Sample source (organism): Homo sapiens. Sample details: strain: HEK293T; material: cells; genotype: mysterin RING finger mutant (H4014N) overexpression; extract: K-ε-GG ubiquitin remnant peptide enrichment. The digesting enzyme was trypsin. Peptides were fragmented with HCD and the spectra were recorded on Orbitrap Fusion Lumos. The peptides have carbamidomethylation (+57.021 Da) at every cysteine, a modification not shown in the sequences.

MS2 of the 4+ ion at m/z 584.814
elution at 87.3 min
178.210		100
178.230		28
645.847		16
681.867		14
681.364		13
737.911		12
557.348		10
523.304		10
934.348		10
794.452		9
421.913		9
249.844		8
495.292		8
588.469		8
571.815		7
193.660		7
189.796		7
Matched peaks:
523.304,y8 2+
645.847,y10 2+
681.364,y11 2+
737.911,y12 2+
794.452,y13 2+
681.867,y11 2+ 13C
Top candidate: LVEEFMLLANMAVAHK(+114.04)IHR, 90%
Theoretical neutral mass: 2335.2293 Da | Protein match: DIS3-like exonuclease 2 (DIS3L2, Q8IYB7)